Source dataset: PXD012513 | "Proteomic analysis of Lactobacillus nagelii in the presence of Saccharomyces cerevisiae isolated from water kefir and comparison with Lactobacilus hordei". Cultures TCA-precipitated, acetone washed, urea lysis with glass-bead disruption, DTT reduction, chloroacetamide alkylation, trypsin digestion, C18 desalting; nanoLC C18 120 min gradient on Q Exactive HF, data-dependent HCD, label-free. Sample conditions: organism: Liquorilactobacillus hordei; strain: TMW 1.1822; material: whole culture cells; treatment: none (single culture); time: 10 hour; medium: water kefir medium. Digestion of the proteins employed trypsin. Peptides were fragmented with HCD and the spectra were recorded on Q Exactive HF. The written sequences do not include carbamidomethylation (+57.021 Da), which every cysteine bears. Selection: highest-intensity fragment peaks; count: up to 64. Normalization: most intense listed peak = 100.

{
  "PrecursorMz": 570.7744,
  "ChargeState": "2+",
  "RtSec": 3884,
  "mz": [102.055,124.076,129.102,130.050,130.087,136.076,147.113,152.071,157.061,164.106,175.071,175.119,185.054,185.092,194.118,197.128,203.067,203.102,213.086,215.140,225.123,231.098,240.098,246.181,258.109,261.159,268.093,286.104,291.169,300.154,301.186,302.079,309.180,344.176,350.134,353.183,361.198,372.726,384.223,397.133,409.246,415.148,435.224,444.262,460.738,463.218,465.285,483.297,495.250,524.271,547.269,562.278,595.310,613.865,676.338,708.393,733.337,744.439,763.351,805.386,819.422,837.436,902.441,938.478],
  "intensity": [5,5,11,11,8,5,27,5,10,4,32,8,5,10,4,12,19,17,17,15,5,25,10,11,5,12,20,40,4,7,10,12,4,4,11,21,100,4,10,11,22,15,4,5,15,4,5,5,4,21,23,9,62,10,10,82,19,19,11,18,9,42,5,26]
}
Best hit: DSTELADYVK
Match confidence: very high
Not ruled out: none found
PTMs: none
Formula: C49H77N11O20
Calculated mass: 1139.5346 Da
Precursor mass error: -0.3 ppm
Backbone bonds with an ion: 8 of 9
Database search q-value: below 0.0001
Precursor neutral mass: 1139.534 Da
Residues whose order the peaks leave open: D1-S2
Matched peaks: [(102.055, "Imm-E"), (129.102, "y1-H2O"), (130.087, "y1-NH3"), (136.076, "Imm-Y"), (147.113, "y1"), (175.071, "a2"), (185.054, "b2-H2O"), (203.067, "b2"), (203.102, "int(TE-CO)"), (213.086, "int(TE-H2O)"), (231.098, "int(TE)"), (246.181, "y2"), (286.104, "b3-H2O"), (300.154, "int(LAD)"), (350.134, "int(ADY)"), (409.246, "y3"), (415.148, "b4-H2O"), (460.738, "y8-H2O²⁺"), (463.218, "int(LADY)"), (524.271, "y4"), (595.310, "y5"), (708.393, "y6"), (819.422, "y7-H2O"), (837.436, "y7"), (938.478, "y8")]